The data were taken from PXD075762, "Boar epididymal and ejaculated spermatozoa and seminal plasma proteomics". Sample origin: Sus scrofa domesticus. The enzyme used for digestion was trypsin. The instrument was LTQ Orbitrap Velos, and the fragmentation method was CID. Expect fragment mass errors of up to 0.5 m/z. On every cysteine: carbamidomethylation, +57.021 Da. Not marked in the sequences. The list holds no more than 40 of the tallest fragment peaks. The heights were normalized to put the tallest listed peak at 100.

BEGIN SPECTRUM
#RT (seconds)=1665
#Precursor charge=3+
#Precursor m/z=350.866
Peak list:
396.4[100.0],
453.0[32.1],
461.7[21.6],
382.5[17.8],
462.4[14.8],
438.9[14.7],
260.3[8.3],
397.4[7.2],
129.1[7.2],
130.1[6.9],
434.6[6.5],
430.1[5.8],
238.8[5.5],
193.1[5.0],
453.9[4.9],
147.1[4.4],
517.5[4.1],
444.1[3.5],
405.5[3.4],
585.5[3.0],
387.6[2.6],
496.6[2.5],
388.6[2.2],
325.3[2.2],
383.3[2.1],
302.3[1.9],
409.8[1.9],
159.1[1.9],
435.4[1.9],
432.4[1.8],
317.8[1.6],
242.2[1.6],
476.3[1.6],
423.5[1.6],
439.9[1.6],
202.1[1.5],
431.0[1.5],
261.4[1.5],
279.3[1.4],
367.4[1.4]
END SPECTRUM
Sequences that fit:
- QMKM[Oxidation]KQIK [possible]
- QM[Oxidation]KMKQIK [possible]
Positional isomers that this scan does not fully resolve.
Protein match: PAT complex subunit CCDC47 (CCDC47, A0A8D0YLX8); Observed mass: 1049.576 Da
Matched peaks (first sequence): 147.1 [y(1)], 260.3 [y(2) or b(2)], 396.4 [y(6)^2 or b(6)^2], 453.0 [b(7)^2], 461.7 [y(7)^2]